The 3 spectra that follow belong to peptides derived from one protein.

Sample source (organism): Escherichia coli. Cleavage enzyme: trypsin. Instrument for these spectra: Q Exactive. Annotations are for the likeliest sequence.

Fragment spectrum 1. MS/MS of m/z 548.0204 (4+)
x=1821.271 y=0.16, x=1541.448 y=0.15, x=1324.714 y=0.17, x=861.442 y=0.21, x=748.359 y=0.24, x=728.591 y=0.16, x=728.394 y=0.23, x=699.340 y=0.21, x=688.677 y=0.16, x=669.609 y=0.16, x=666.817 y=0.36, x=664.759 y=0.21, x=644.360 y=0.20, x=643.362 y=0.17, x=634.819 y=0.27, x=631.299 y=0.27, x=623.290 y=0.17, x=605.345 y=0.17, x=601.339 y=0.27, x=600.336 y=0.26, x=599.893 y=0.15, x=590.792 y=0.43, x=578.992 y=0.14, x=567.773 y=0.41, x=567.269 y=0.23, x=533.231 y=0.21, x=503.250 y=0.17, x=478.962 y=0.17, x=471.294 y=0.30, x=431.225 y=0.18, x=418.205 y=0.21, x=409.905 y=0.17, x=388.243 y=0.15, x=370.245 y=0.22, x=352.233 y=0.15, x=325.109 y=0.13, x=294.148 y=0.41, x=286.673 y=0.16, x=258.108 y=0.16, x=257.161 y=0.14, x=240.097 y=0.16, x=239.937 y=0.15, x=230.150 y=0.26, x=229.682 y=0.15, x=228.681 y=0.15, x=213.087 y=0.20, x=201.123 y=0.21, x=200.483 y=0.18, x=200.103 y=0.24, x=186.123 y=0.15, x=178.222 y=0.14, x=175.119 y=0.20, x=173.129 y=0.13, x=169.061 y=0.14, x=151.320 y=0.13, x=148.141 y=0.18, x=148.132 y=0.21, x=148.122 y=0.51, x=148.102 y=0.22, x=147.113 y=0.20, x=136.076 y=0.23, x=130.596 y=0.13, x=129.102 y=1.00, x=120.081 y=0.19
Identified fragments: 147.113 = y1 +K | 294.148 = y2 +M(+15.99) | 643.362 = y5 +HLV | 567.269 = y9++ | 631.299 = y10++ +Q | 257.161 = b3 +AGK | 370.245 = b4 +I | 471.294 = b5 +T | 600.336 = b6 +E | 728.394 = b7 +Q | 666.817 = b12++ | 129.102 = y1-H2O | 230.150 = y2-CH4SO | 120.081 = b3-H2O++ | 352.233 = b4-H2O
Call: AGKITEQEAQEM(+15.99)VDHLVM(+15.99)K (99%)

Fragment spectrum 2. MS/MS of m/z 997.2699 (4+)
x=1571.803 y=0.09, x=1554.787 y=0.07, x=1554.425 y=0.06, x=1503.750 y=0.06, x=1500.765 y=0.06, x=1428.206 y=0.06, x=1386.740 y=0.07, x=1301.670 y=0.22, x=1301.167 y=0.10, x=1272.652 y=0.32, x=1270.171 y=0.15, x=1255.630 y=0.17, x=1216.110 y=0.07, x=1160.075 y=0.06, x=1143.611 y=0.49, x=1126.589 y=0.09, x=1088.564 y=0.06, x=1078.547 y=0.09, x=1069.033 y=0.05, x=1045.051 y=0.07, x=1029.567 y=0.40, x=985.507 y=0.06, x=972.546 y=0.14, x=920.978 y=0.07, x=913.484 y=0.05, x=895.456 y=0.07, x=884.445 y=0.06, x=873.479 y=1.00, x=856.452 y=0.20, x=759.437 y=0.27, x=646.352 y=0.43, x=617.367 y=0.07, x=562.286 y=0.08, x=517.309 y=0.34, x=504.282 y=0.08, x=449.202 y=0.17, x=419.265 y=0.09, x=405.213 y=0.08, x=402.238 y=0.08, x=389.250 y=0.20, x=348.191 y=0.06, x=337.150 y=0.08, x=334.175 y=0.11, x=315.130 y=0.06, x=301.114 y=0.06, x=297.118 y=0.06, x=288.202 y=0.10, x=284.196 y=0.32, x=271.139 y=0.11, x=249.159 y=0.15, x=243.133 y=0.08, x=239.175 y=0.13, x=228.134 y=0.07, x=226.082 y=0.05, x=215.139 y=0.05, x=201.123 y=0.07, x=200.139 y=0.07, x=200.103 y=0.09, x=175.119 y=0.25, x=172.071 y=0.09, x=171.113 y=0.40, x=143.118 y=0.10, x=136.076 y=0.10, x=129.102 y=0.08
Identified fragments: 175.119 = y1 +R | 288.202 = y2 +I | 389.250 = y3 +T | 517.309 = y4 +Q | 646.352 = y5 +E | 759.437 = y6 +L | 873.479 = y7 +N | 972.546 = y8 +V | 1029.567 = y9 +G | 1143.611 = y10 +N | 1272.652 = y11 +E | 1500.765 = y13 +DL | 1571.803 = y14 +A | 171.113 = b2 +VA | 284.196 = b3 +L | 504.282 = b5 +YG | 617.367 = b6 +I | 895.456 = b8 +DY | 1301.167 = b23++ | 856.452 = y7-NH3 | 1126.589 = y10-NH3 | 1255.630 = y11-NH3 | 1554.787 = y14-NH3 | 143.118 = a2 | 172.071 = internal NG | 200.103 = internal AQ | 200.139 = internal NL-CO | 201.123 = internal SL | 215.139 = internal TI | 228.134 = internal NL | 243.133 = internal LE | 271.139 = internal NGV | 301.114 = internal ENG | 315.130 = internal QAD | 334.175 = internal LYG | 348.191 = internal ALY | 405.213 = internal ALYG | 449.202 = internal YGID | 136.076 = immonium Y | 1301.670 = b23++ isotope
Call: VALYGIDYLM(+15.99)KDKLAQFTSLQADLENGVNLEQTIR (99%)

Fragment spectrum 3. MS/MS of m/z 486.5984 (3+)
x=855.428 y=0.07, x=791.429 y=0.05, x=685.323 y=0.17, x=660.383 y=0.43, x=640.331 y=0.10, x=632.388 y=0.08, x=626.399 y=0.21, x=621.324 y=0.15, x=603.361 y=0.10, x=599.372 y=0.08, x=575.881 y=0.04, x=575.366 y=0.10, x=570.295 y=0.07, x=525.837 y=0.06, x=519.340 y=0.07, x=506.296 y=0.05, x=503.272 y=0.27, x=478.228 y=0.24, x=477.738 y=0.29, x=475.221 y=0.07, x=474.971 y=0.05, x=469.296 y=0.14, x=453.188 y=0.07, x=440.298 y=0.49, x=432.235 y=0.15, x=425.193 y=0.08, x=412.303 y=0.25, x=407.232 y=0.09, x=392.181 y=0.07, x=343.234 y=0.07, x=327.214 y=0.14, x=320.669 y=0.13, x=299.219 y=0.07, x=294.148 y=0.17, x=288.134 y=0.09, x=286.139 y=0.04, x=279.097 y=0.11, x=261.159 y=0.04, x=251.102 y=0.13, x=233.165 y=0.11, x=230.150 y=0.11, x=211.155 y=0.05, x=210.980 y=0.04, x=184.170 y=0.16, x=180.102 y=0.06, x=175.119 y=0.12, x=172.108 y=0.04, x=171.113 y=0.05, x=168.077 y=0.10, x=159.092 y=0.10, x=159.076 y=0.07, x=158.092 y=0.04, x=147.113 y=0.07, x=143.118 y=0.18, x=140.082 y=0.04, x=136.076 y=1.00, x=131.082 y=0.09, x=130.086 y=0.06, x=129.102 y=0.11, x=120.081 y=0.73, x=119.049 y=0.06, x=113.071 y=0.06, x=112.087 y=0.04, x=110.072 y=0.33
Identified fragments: 147.113 = y1 +K | 294.148 = y2 +M(+15.99) | 407.232 = y3 +L | 570.295 = y4 +Y | 685.323 = y5 +D | 855.428 = y7 +GI | 327.214 = b3 +RVA | 440.298 = b4 +L | 603.361 = b5 +Y | 660.383 = b6 +G | 129.102 = y1-H2O | 130.086 = y1-NH3 | 230.150 = y2-CH4SO | 343.234 = y3-CH4SO | 506.296 = y4-CH4SO | 621.324 = y5-CH4SO | 791.429 = y7-CH4SO | 120.081 = b2-NH3++ | 299.219 = a3 | 412.303 = a4 | 575.366 = a5 | 632.388 = a6 | 143.118 = internal VA-CO | 171.113 = internal VA | 251.102 = internal DY-CO | 279.097 = internal DY | 286.139 = internal GID | 392.181 = internal IDY | 112.087 = immonium R-NH3 | 136.076 = immonium Y
Call: RVALYGIDYLM(+15.99)K (99%)

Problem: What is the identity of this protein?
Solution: Formate acetyltransferase 1 (pflB, P09373).

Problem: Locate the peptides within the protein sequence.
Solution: RVALYGIDYLMK (184-195), VALYGIDYLMKDKLAQFTSLQADLENGVNLEQTIR (185-219), AGKITEQEAQEMVDHLVMK (294-312).

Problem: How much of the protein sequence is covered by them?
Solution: They cover 7% of the protein, 55 of its 760 residues.